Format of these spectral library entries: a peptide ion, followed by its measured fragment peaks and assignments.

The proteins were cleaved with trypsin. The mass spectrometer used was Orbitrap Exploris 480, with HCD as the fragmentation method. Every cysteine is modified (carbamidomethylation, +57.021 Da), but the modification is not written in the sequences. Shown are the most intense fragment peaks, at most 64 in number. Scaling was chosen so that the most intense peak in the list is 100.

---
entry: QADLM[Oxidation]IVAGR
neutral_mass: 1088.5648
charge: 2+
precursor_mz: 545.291
mz: [120.080,129.065,129.102,130.085,136.075,141.065,143.082,143.117,147.112,154.097,155.081,155.117,157.133,158.092,159.076,171.112,171.147,172.107,173.092,173.128,175.119,183.076,183.113,187.069,187.143,199.179,200.102,201.123,207.112,215.138,226.545,229.119,243.133,246.124,246.153,250.018,285.156,303.176,318.026,383.193,401.284,402.245,487.028,504.282,515.328,536.284,537.277,598.362,600.382,662.358,758.411,784.463,790.376,792.415,804.406,826.471,848.461,890.479]
rel: [55.6,12.4,64.5,19.6,30.7,10.1,10.0,10.5,23.1,13.2,12.8,8.2,26.3,10.4,11.5,12.9,7.4,15.7,8.9,22.1,56.4,13.5,8.1,15.5,18.1,10.1,8.8,19.9,10.4,31.4,100.0,11.7,15.8,16.9,11.2,41.4,13.6,21.6,29.0,9.4,9.6,22.1,13.5,32.0,26.5,28.1,13.4,16.7,16.3,16.0,12.8,18.5,11.7,9.6,8.5,16.9,15.3,11.0]
ann: [null,null,null,null,null,null,null,null,null,null,null,null,null,"y1-NH3",null,null,null,"a2",null,null,"y1","b2-NH3",null,null,null,null,"b2",null,null,null,null,null,null,null,null,null,null,"y3",null,null,null,"y4",null,null,"y5","p-H2O++",null,"y6-CH4SO",null,"y6","y7-NH3",null,null,null,null,"y8-CH4SO",null,"y8"]
Estimated confidence: 0.99

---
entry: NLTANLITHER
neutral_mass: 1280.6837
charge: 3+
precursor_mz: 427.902
mz: [120.081,129.102,130.086,131.118,136.075,141.103,143.081,143.118,145.097,147.113,149.045,155.082,155.118,157.134,158.093,159.092,167.055,169.061,169.134,171.113,171.150,173.092,173.129,175.120,177.103,183.113,183.151,185.129,185.165,186.088,186.123,187.145,191.119,197.128,199.181,200.139,201.123,208.953,211.108,211.145,215.138,219.150,223.108,225.043,225.123,226.120,226.541,226.572,228.134,242.150,244.165,287.136,304.162,324.987,341.017,342.996,359.028,441.220,542.267,614.396,642.364,655.353,768.430,882.480]
rel: [14.6,11.6,4.4,1.9,11.7,2.7,1.7,5.9,4.5,3.8,9.1,2.3,3.0,4.8,2.1,2.1,12.3,1.5,2.0,3.2,1.5,3.8,4.0,11.2,1.6,4.0,1.5,2.7,3.5,3.2,1.7,2.4,1.9,2.5,2.8,14.0,3.7,4.1,1.5,1.9,2.6,1.6,1.7,4.6,1.5,1.4,10.0,2.5,4.0,1.5,2.0,3.5,2.1,1.6,19.1,2.3,100.0,2.1,11.7,4.3,2.1,7.3,2.4,4.5]
ann: [null,null,null,null,null,null,null,null,null,null,null,null,null,null,"y1-NH3",null,null,null,null,null,null,null,null,"y1",null,null,null,null,null,null,null,null,null,null,null,"a2",null,null,"b2-NH3",null,null,null,null,null,null,null,null,null,"b2",null,null,"y2-NH3","y2",null,null,null,null,"y3","y4",null,null,"y5","y6","y7"]
Estimated confidence: 0.99

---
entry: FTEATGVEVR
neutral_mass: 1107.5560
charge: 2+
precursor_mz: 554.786
mz: [120.080,129.102,130.086,136.075,141.101,143.082,143.118,145.307,147.112,155.081,157.133,159.076,159.112,171.113,173.092,173.128,175.119,176.106,183.147,185.164,186.123,187.071,187.144,201.123,213.086,215.138,221.128,226.544,228.134,231.112,249.122,249.155,274.186,276.101,277.103,278.097,284.123,329.935,360.154,403.229,559.318,660.367,731.399,732.391,760.389,774.393,785.370,837.410,838.461,842.432,860.443,862.433,961.496,994.506]
rel: [100.0,66.6,13.6,49.5,6.4,10.5,10.9,5.8,23.1,9.3,12.4,17.2,9.9,8.7,10.5,18.4,58.0,38.7,7.3,13.1,9.7,7.9,19.1,17.1,11.5,13.6,49.7,73.9,7.6,26.5,23.8,7.5,21.9,12.5,13.6,36.6,7.5,8.1,16.2,9.9,28.0,45.8,41.4,13.9,6.9,7.9,8.2,7.4,8.7,12.8,61.5,10.0,15.3,7.8]
ann: ["immonium F",null,null,null,null,null,null,null,null,"AT-H2O internal",null,"TG internal",null,null,"AT internal",null,"y1",null,null,null,null,null,null,null,null,null,"a2",null,null,"b2-H2O","b2",null,"y2",null,null,null,null,null,"b3-H2O","y3","y5","y6","y7",null,null,null,null,null,null,"y8-H2O","y8",null,"y9",null]
Estimated confidence: 0.99

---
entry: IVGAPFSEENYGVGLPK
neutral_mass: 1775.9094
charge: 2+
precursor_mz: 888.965
mz: [120.081,129.102,136.075,139.983,147.113,157.133,171.113,172.989,175.118,185.164,186.123,200.137,201.122,213.159,215.139,217.133,226.529,226.561,228.133,230.075,244.165,245.127,270.180,283.142,313.222,341.217,355.071,359.028,414.269,416.497,568.879,570.364,590.245,718.854,719.355,872.438,880.435,976.511,977.486,1006.434,1017.481,1080.444,1105.568,1176.561,1192.575,1193.583,1194.557,1233.586,1339.632,1436.710,1437.700,1564.745,1565.732]
rel: [15.7,13.3,16.3,5.1,7.7,6.2,6.8,4.9,17.7,39.8,5.8,7.4,5.6,22.5,11.6,15.4,33.5,100.0,6.1,5.0,33.5,7.1,47.9,5.7,21.0,8.5,5.2,9.1,9.4,5.0,5.4,7.7,6.5,16.1,22.6,8.4,6.1,8.4,6.4,6.6,5.8,7.0,7.7,8.0,14.9,19.1,7.8,18.7,6.8,34.9,36.5,6.3,10.5]
ann: ["immonium F","y1-H2O","immonium Y",null,"y1",null,null,null,null,"a2",null,null,null,"b2",null,null,null,null,"VGA internal",null,"y2",null,"b3",null,"a4","b4",null,null,"y4",null,null,"y6","PFSEE internal","y13++","y13++ M+1",null,"p-NH3++","y9",null,null,null,null,"y10",null,"y11","y11 M+1",null,null,"y12","y13",null,"y15",null]
Estimated confidence: 0.99

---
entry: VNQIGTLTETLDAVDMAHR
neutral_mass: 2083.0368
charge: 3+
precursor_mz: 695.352
mz: [120.080,129.102,130.065,130.086,136.075,143.117,147.112,157.133,158.092,159.076,159.091,169.096,169.132,170.060,171.113,173.092,173.128,175.118,183.148,185.129,185.165,186.123,187.144,197.092,197.127,199.107,199.180,201.123,211.143,213.160,214.119,215.137,219.111,226.119,226.542,226.609,227.174,242.149,243.107,254.150,261.692,272.164,307.829,329.181,342.176,502.253,514.260,599.331,602.777,629.283,630.299,670.812,685.854,687.339,728.348,799.387,914.413,975.545,976.509,993.516,1027.520,1128.550,1358.622]
rel: [67.8,43.8,9.8,12.7,62.3,26.6,10.9,20.6,8.5,9.8,15.5,14.3,19.8,8.9,12.2,11.2,13.4,45.4,19.8,10.6,22.4,9.6,26.0,11.1,20.2,13.8,15.5,27.4,12.9,12.6,21.8,17.4,9.9,8.9,100.0,8.7,11.9,10.8,11.8,9.0,8.4,10.9,7.7,10.9,17.5,11.0,8.6,9.3,9.0,19.4,8.8,10.5,10.1,14.3,20.8,29.4,36.2,10.0,10.6,12.0,21.5,24.1,17.9]
ann: [null,null,null,null,null,null,null,null,"y1-NH3",null,null,null,null,null,null,null,null,"y1",null,null,null,"a2",null,"b2-NH3",null,null,null,null,null,null,"b2",null,null,null,null,null,null,null,null,null,null,null,null,null,"b3",null,"y4",null,null,"y5",null,"y12-H2O++",null,null,"y6","y7","y8",null,null,null,null,"y10","y12"]
Estimated confidence: 0.99